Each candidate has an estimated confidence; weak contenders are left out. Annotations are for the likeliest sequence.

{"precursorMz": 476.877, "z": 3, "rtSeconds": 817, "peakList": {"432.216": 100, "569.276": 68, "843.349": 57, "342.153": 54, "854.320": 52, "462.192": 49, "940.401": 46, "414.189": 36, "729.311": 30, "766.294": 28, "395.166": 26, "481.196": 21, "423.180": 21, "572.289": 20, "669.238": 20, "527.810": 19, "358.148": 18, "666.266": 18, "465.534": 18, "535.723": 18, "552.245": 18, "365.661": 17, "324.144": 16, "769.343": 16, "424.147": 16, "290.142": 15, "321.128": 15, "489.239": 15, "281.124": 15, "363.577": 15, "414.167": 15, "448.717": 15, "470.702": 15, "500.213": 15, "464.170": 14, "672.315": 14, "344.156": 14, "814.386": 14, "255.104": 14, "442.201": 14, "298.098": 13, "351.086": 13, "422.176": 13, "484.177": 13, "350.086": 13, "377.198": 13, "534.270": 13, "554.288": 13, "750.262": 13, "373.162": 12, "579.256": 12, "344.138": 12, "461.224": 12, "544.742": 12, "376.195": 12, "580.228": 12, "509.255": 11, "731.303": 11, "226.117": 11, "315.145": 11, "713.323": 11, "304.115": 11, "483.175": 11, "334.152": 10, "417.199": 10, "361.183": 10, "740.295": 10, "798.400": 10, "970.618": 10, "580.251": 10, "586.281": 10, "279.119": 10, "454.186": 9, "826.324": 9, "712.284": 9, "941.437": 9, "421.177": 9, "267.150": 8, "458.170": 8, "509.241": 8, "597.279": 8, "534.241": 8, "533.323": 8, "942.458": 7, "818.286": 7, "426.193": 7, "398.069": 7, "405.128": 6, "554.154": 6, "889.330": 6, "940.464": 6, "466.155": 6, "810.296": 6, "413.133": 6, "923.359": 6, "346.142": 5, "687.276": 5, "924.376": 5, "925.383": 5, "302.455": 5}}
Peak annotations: 290.142: y2 +DR | 361.183: y3 +A | 432.216: y4 +A | 569.276: y5 +H | 729.311: y6 +C(+57.02) | 843.349: y7 +N | 422.176: y7(2+) | 940.401: y8 +P | 470.702: y8(2+) | 342.153: b3 +GHF | 586.281: b5 +FP | 344.156: y3-NH3 | 552.245: y5-NH3 | 712.284: y6-NH3 | 826.324: y7-NH3 | 923.359: y8-NH3 | 462.192: y8-NH3(2+) | 535.723: y9-NH3(2+) | 324.144: b3-H2O | 395.166: int(HAAD) | 483.175: int(NC(+57.02)HA) | 580.228: int(PNC(+57.02)HA)
Best match: GHFFPNC(+57.02)HAADR
Match confidence: secure, 99%
Alternatives: none
Mods: carbamidomethylation on C7 | Elemental formula: C62H85N21O17S | Cleavages seen: 8 of 11 | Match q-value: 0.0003 | Order not fixed by the main ion series: G1-F3, D11-R12

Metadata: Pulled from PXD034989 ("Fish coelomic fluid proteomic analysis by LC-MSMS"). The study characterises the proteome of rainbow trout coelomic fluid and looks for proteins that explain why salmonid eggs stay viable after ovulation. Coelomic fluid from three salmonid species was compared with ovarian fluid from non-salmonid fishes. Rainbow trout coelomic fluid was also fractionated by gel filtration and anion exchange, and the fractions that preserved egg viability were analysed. Digestion enzyme: trypsin. The experiment used timsTOF Pro as its mass spectrometer.